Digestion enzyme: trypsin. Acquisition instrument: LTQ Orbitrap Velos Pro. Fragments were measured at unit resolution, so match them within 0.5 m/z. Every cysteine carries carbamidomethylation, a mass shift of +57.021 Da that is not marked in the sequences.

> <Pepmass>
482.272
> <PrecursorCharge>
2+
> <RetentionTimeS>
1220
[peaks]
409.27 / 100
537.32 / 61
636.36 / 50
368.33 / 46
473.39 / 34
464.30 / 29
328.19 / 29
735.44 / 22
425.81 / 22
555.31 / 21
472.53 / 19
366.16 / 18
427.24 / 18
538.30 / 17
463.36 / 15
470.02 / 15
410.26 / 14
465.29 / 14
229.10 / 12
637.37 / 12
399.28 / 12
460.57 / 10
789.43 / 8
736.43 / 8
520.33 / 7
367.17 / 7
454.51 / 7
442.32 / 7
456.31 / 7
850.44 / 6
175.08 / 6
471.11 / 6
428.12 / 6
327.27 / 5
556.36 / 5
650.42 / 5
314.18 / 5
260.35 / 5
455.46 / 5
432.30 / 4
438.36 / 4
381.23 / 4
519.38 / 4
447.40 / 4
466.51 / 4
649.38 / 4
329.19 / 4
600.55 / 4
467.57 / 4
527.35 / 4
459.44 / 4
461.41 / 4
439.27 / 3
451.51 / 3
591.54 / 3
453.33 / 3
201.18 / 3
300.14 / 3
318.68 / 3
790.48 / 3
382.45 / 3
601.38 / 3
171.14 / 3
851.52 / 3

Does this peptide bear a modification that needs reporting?
No, none.

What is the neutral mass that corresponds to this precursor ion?
With 1.00728 as the proton mass, (m/z − 1.00728) × 2 = 962.529 Da.

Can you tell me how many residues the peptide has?
Peptide length = 8 residues.

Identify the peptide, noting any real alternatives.
#1 IDVVQPHR - 99%

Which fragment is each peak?
409.27: y3 | 537.32: y4 | 636.36: y5 | 368.33: y6++ | 473.39: precursor-H2O++ | 328.19: b3 | 735.44: y6 | 425.81: y7++ | 555.31: b5 | 427.24: b4 | 410.26: y3 M+1 | 229.10: b2 | 637.37: y5 M+1 | 399.28: a4 | 789.43: b7 | 736.43: y6 M+1 | 520.33: y4-NH3 | 850.44: y7 | 175.08: y1 | 428.12: b4 M+1 | 556.36: b5 M+1 | 527.35: a5 | 201.18: a2 | 300.14: a3 | 790.48: b7 M+1 | 851.52: y7 M+1

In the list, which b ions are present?
b2, b3, b4, b5 and b7.

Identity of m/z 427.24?
The ion b4 accounts for m/z 427.24: the first 4 residues (IDVV), charge 1+.